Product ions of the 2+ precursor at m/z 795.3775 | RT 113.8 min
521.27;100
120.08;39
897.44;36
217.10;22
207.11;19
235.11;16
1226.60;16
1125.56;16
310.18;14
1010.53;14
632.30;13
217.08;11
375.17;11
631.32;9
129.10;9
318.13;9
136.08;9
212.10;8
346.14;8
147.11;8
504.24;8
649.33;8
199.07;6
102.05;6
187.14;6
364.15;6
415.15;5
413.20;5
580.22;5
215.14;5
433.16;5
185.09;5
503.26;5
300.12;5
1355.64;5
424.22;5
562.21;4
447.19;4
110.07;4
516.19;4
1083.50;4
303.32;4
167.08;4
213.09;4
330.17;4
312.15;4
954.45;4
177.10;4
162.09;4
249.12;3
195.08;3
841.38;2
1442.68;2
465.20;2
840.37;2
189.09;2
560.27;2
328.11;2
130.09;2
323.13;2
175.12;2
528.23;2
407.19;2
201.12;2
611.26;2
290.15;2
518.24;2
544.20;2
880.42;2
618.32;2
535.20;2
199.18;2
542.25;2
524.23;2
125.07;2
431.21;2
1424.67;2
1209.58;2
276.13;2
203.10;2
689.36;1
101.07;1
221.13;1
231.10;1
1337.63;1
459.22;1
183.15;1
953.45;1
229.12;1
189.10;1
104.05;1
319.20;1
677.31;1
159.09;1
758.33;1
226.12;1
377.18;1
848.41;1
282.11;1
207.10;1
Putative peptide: YAETDLTFQPNYK
Reliability: near certain
Close rivals: none close
Modifications: none; Molecular formula: C73H104N16O24; Theoretical neutral mass: 1588.7409 Da; Error: -0.3 ppm; Share of listed intensity explained: 79%; Backbone bonds with an ion: 10 of 12; Observed mass: 1588.740 Da
Annotated peaks: {"y1": 147.11, "y2": 310.18, "y3": 424.22, "y4": 521.27, "y5": 649.33, "y7": 897.44, "y8": 1010.53, "y9": 1125.56, "y10": 1226.60, "y11": 1355.64, "b2": 235.11, "b3": 364.15, "b4": 465.20, "b5": 580.22, "y1-H2O": 129.10, "y1-NH3": 130.09, "y3-NH3": 407.19, "y4-H2O": 503.26, "y4-NH3": 504.24, "y5-NH3": 632.30, "y7-NH3": 880.42, "y10-NH3": 1209.58, "y11-H2O": 1337.63, "b2-H2O": 217.10, "b3-H2O": 346.14, "b4-H2O": 447.19, "b5-H2O": 562.21, "a2": 207.11, "int LT-CO": 187.14, "int TD-CO": 189.09, "int TD-H2O": 199.07, "int DL-CO": 201.12, "int ET-CO": 203.10, "int PN": 212.10, "int ET-H2O": 213.09, "int LT": 215.14, "int TD": 217.08, "int TF-CO": 221.13, "int QP": 226.12, "int DL": 229.12, "int ET": 231.10, "int TF": 249.12, "int FQ": 276.13, "int TDL-H2O": 312.15, "int TDL": 330.17, "int PNY": 375.17, "int TFQ": 377.18, "int TDLT": 431.21, "imm Q": 101.07, "imm E": 102.05, "imm F": 120.08, "imm Y": 136.08}

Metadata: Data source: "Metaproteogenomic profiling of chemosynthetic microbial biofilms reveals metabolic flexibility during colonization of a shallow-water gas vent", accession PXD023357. The sample: organism: microbial mat metagenome (Epsilon- and Gammaproteobacteria); material: filamentous microbial biofilm; setting: shallow-water marine gas vent, about 3 m depth; extract: total protein, Laemmli buffer and urea, in-gel trypsin digest; method: label-free nanoLC-MS/MS, C18, Q Exactive HF, data-dependent acquisition. Digested with trypsin.